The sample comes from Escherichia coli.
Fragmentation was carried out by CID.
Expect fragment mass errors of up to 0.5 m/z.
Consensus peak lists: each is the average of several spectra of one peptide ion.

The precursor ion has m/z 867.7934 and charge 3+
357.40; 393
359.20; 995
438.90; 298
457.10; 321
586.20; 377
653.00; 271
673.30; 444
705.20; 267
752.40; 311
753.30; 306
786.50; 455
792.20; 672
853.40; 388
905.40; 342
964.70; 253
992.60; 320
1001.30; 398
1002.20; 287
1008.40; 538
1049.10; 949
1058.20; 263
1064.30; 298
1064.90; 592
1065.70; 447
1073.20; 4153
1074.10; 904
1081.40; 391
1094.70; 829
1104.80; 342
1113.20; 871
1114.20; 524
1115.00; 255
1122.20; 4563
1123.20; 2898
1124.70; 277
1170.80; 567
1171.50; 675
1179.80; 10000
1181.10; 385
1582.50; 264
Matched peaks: 705.20 = y6+, 792.20 = y7+ +S, 1073.20 = y21++, 457.10 = b4+, 752.40 = b7+ +PVV, 853.40 = b8+ +T, 1081.40 = b10+ +DL, 1094.70 = b21++, 1179.80 = b23++ +GL
Candidate: ELDVPVVTDLGSGSLVDLSQYGLPK (highly likely, 90%)
Chemical formula: C116H189N27O40
Source protein: L-seryl-tRNA(Sec) selenium transferase (selA, P0A821)
Residues whose order the peaks leave open: E1-V4, P5-V7, D9-L10, G11-L18, Q20-Y21, G22-L23, P24-K25